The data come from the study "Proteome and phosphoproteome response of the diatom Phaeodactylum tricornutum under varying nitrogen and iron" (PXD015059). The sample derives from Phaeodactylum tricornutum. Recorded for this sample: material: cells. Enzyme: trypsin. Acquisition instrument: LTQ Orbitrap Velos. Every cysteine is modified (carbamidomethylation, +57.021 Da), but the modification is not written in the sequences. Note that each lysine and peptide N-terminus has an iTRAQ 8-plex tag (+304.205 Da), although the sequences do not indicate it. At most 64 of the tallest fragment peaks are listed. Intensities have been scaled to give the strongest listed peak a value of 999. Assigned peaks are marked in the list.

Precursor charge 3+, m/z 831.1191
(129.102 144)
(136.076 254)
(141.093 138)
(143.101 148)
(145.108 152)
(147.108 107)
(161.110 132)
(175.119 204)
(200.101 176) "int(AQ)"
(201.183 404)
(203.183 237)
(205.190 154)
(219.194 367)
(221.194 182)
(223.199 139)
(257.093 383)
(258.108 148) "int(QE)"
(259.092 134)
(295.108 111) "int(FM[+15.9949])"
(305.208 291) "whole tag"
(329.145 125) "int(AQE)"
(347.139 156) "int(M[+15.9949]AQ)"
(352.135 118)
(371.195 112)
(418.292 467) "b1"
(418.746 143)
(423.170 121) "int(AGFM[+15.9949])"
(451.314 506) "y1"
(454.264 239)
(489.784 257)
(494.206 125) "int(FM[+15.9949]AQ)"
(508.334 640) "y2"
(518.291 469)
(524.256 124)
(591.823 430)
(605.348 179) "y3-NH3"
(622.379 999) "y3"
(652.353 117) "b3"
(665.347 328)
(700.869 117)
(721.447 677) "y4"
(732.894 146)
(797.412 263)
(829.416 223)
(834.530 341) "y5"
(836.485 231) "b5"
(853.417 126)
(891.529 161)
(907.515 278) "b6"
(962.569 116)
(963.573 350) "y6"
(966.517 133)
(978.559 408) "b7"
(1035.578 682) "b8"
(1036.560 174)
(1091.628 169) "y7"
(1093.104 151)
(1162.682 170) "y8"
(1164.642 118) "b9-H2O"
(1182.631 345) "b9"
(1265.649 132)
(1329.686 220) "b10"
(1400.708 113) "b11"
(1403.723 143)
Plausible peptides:
* LAM[+31.9898]LAAAGFM[+15.9949]AQELVNGK [0.90]
Molecular formula: C95[13C]14H183N27[15N]2O32S2; Monoisotopic mass: 2490.3436 Da; Precursor mass error: -3.3 ppm; Matched intensity: 53%; Bond coverage: 15 of 17; Species: Phaeodactylum tricornutum; Stretches of unproven order: A2-M3, L4-A5